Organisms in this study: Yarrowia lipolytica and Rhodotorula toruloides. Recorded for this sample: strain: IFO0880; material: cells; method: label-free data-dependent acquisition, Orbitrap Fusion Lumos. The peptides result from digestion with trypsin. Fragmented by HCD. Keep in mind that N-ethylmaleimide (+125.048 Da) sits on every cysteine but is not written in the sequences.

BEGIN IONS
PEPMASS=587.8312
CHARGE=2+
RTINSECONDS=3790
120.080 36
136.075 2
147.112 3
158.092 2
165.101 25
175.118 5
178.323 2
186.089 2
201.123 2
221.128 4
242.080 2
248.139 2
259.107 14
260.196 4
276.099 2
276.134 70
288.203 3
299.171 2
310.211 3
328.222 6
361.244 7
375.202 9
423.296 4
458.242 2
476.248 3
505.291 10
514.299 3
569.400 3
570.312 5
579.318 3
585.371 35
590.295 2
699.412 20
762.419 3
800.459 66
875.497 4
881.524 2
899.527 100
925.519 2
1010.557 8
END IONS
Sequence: FQVTNPISLR - secure
Elemental formula: C53H87N15O15
Cleavages seen: 7 of 9
Order not fixed by the main ion series: P6-S8
Assigned peaks: y_1 +R = 175.118 | y_2 +L = 288.203 | y_5 +PIS = 585.371 | y_6 +N = 699.412 | y_7 +T = 800.459 | y_8 +V = 899.527 | y_9++ +Q = 514.299 | b_2 +FQ = 276.134 | b_3 +V = 375.202 | b_4 +T = 476.248 | b_5 +N = 590.295 | y_1-NH3 = 158.092 | y_8-H2O = 881.524 | y_9-NH3 = 1010.557 | y_9-H2O++ = 505.291 | b_2-NH3 = 259.107 | b_4-H2O = 458.242 | a_2 = 248.139 | parent-NH3++ = 579.318 | internal VT = 201.123 | Imm-F = 120.080